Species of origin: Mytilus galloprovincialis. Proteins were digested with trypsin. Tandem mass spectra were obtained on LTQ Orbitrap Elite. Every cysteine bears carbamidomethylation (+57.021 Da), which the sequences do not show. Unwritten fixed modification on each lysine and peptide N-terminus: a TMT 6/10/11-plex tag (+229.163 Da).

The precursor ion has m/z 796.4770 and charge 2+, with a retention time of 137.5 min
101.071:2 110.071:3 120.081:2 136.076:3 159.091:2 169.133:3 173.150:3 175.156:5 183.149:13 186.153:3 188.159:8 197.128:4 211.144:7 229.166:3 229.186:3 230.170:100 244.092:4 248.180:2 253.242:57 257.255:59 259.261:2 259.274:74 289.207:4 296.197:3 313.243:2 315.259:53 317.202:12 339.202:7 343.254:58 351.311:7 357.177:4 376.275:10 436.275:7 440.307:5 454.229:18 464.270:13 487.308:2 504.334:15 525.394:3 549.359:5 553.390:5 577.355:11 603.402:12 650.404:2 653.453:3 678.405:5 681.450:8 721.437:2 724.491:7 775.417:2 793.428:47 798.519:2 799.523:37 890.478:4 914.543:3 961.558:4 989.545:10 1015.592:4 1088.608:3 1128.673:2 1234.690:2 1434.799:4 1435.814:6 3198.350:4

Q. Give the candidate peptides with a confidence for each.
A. SFLTDPVVQK 0.99

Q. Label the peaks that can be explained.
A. 230.17 whole tag; 793.43 b5; 799.52 y5; 504.33 y2; 464.27 b2; 317.20 b1; 603.40 y3; 577.36 b3; 376.28 y1; 989.55 b7; 436.28 a2; 678.41 b4; 549.36 a3; 1015.59 y7; 961.56 a7; 890.48 b6; 289.21 a1; 914.54 y6; 296.20 int. PVV; 1088.61 b8; 487.31 y2-17; 775.42 b5-18; 650.40 a4; 1128.67 y8; 101.07 imm Q; 120.08 imm F

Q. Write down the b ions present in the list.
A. b1, b2, b3, b4, b5, b6, b7 and b8.

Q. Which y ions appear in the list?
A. y1, y2, y3, y5, y6, y7 and y8.

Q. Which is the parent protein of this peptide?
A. MAGUK p55 subfamily member 6 (MGAL_10B005294, A0A8B6DCW7), residues 42 to 51.